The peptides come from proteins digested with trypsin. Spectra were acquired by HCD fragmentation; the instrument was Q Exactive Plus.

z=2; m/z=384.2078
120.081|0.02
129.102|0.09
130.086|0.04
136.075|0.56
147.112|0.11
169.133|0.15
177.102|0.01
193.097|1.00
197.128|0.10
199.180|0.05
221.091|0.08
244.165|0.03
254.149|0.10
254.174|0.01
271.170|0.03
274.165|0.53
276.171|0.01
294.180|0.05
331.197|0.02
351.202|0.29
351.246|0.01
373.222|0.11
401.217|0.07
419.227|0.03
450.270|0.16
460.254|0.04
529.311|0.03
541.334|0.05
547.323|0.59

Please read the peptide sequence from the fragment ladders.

Precursor neutral mass is 766.401 Da (m/z 384.2078, charge state 2+).

Starting from water plus a proton (19.018), the y series reads from the C-terminus:
y1 147.112: +128.094 = K
y2 294.180: +147.068 = F
y3 351.202: +57.022 = G
y4 450.270: +99.068 = V
y5 547.323: +97.053 = P
MH+ - last y ion: 220.09 = possibly G + Y (order not shown)

Partial sequence: <gap 220.09>PVGFK.

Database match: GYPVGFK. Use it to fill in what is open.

Gap 220.09 -> GY (220.085)
Whole peptide: calculated 766.401 Da, measured 766.401.

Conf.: 99%
Assignments: 147.112 = y1, 294.180 = y2, 351.202 = y3, 450.270 = y4, 547.323 = y5, 274.165 = y5(2+), 221.091 = b2, 129.102 = y1-H2O, 130.086 = y1-NH3, 276.171 = y2-H2O, 193.097 = a2, 169.133 = int(PV-CO), 197.128 = int(PV), 254.149 = int(PVG), 401.217 = int(PVGF), 120.081 = imm F, 136.075 = imm Y